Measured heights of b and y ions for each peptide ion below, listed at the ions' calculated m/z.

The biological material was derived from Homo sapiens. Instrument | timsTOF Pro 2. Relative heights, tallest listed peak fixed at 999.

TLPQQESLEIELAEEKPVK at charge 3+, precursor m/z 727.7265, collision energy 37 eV
246.181 872 y2
521.793 764 y9^2
600.372 950 y5
699.398 509 y12^2
729.414 931 y6
800.451 764 y7
807.435 735 y14^2
871.465 715 y15^2
913.535 764 y8
984.020 999 y17^2
1026.510 362 b9
1042.578 598 y9
1139.594 421 b10
1155.662 627 y10
1284.705 470 y11

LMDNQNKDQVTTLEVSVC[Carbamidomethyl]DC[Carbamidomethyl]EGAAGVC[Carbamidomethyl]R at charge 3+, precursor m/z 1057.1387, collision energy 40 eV
335.150 999 y2
491.239 831 y4
544.245 185 b9^2
562.277 546 y5
602.260 445 b5
633.314 747 y6
644.304 940 b11^2
690.335 260 y7
694.827 453 b12^2
716.303 504 b6
720.787 873 y13^2
751.369 361 b13^2
770.321 428 y14^2
815.891 672 b14^2
819.378 512 y8
834.842 781 y15^2
844.398 554 b7
865.425 831 b15^2
941.908 798 y17^2
958.475 772 b17^2
959.425 76 b8
979.408 487 y9
1038.490 823 b18^2
1094.435 151 y10
1176.019 571 b20^2
1186.552 386 b10
1240.541 621 b21^2
1254.466 714 y11
1269.051 839 b22^2
1287.600 176 b11
1340.088 579 b24^2
1353.534 76 y12
1388.647 562 b12
1440.566 479 y13
1539.635 395 y14
1668.677 437 y15

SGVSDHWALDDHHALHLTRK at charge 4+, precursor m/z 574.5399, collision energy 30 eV
244.129 237 b3
384.248 301 y6^2
385.167 321 b7^2
488.296 470 y8^2
517.346 132 y4
534.741 521 b10^2
556.825 999 y9^2
583.247 221 b6
654.405 393 y5
671.852 301 y11^2
729.313 441 b13^2
763.913 313 y13^2
764.832 56 b14^2
767.489 104 y6
821.374 285 b15^2
838.526 349 y7
840.363 213 b8
856.953 357 y14^2
889.903 493 b16^2
925.482 470 y15^2
946.445 120 b17^2
953.448 96 b9
975.585 112 y8
1026.512 349 y17^2
1068.474 156 b10
1526.819 197 y13

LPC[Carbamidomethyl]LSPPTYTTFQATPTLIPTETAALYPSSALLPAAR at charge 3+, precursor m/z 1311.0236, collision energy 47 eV
414.246 999 y4
527.330 693 y5
798.483 755 y8
914.994 785 y18^2
982.568 489 y10
1127.128 989 y22^2
1145.631 989 y11
1378.671 673 b12
1400.790 234 y14

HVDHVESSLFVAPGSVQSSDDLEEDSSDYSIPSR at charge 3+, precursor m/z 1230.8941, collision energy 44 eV
359.204 999 y3
924.442 347 y8
1004.480 540 b9
1039.993 520 b20^2
1126.501 438 y10
1185.514 785 y22^2
1218.569 693 b23^2
1250.616 102 b11
1321.654 306 b12

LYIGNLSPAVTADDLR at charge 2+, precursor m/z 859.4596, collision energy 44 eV
277.155 139 b2
288.203 285 y2
390.239 61 b3
403.230 96 y3
447.260 170 b4
518.257 113 y4
561.303 167 b5
589.294 89 y5
674.387 304 b6
690.342 269 y6
761.419 104 b7
789.410 202 y7
860.447 84 y8
957.500 999 y9
1028.578 67 b10
1044.532 636 y10
1129.625 89 b11
1157.616 76 y11
1271.659 105 y12
1328.680 70 y13
1441.765 38 y14

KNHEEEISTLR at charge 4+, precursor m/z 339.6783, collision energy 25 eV
288.203 389 y2
319.648 948 b5^2
384.170 984 b6^2
389.251 617 y3
440.712 999 b7^2
476.283 624 y4
509.247 705 b4
638.289 470 b5
767.332 624 b6

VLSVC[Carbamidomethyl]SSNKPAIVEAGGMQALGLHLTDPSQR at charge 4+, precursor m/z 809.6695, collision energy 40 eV
213.160 225 b2
300.192 310 b3
399.260 209 b4
477.244 269 y8^2
487.262 411 y4
488.250 231 b9^2
533.786 326 y9^2
536.776 272 b10^2
562.296 512 y10^2
572.295 322 b11^2
602.289 269 y5
618.838 326 y11^2
628.837 278 b12^2
654.357 303 y12^2
678.371 294 b13^2
703.337 218 y6
718.386 348 y13^2
733.355 161 b7
742.893 136 b14^2
778.411 303 b15^2
783.906 278 y14^2
806.922 259 b16^2
812.417 319 y15^2
816.421 193 y7
840.928 999 y16^2
847.398 259 b8
876.447 427 y17^2
940.968 484 y18^2
953.480 310 y8
990.502 303 y19^2
1000.501 76 b20^2
1047.044 297 y20^2
1066.564 136 y9
1072.546 218 b10
1082.563 291 y21^2
1123.585 300 y10
1131.089 322 y22^2
1143.583 294 b11
1236.670 307 y11
1256.667 205 b12
1307.707 278 y12
1435.765 193 y13

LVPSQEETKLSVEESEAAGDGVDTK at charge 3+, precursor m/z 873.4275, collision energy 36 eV
363.187 264 y3
519.277 375 y5
634.304 224 y6
654.284 309 y13^2
656.361 349 b12^2
691.326 489 y7
720.883 422 b13^2
762.363 521 y8
783.388 294 b7
785.404 330 b14^2
828.920 334 b15^2
833.400 162 y9
884.436 496 b8
893.441 180 b16^2
928.960 268 b17^2
962.443 209 y10
964.478 999 b18^2
982.968 389 y19^2
992.989 169 b19^2
1047.490 275 y20^2
1049.475 73 y11
1050.503 235 b20^2
1111.519 158 y21^2
1128.547 422 b22^2
1155.035 309 y22^2
1178.517 73 y12
1203.561 305 y23^2
1212.647 250 b11
1307.560 143 y13
1311.715 250 b12

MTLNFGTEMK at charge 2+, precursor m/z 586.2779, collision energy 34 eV
278.153 999 y2
460.222 988 b4
565.265 673 y5
712.333 536 y6
826.376 831 y7
939.460 568 y8
1040.508 704 y9

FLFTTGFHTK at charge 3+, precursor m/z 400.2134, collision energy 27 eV
261.160 42 b2
385.219 541 y3
396.206 383 y7^2
532.288 299 y4
589.309 355 y5
690.357 369 y6
791.405 999 y7
938.473 299 y8

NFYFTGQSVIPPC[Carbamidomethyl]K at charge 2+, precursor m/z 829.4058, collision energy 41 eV
404.196 587 y3
425.182 508 b3
501.249 999 y4
572.250 631 b4
614.333 368 y5
800.433 587 y7
928.492 780 y8
945.410 648 b8
985.514 412 y9
1086.561 386 y10
1157.563 88 b10
1233.630 587 y11

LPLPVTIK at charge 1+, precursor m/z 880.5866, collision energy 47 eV
260.197 730 y2
324.228 411 b3
421.281 705 b4
557.366 907 y5
621.397 982 b6
670.450 562 y6
734.481 999 b7